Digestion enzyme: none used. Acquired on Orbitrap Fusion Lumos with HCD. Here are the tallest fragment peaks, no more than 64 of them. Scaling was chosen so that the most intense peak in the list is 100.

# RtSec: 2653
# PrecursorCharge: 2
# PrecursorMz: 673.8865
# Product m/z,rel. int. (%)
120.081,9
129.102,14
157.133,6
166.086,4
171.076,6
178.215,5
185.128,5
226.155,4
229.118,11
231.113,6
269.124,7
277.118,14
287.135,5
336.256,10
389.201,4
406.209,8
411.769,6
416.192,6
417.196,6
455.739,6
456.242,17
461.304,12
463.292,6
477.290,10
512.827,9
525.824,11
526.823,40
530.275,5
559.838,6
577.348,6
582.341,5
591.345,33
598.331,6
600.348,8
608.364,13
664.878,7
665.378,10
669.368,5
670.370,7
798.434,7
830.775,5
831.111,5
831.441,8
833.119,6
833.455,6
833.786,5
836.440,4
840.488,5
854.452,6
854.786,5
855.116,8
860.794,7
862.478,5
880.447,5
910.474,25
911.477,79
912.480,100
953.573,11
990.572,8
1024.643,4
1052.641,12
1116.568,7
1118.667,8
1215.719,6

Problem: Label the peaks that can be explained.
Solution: 120.08 (immonium F) | 166.09 (y_1) | 277.12 (y_2-18) | 477.29 (b_8^2) | 526.82 (b_9^2) | 559.84 (y_9^2) | 582.34 (b_10-18^2) | 591.35 (b_10^2) | 608.36 (y_10^2) | 664.88 (parent-18^2) | 665.38 (parent-18^2 isotope) | 840.49 (b_7) | 862.48 (y_7) | 953.57 (b_8) | 990.57 (y_8) | 1024.64 (a_9) | 1052.64 (b_9) | 1118.67 (y_9) | 1215.72 (y_10)

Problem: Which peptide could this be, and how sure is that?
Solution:
  MPKKRQALVEF: firm, 99%

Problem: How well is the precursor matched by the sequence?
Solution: Using the theoretical m/z of 673.8843, one obtains an error of +3.3 ppm.

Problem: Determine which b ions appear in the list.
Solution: b7, b8, b9 and b10.

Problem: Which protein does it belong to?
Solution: Heterogeneous nuclear ribonucleoprotein L (HNRNPL, P14866), residues 134 to 144.

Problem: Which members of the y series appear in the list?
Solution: y1, y7, y8, y9 and y10.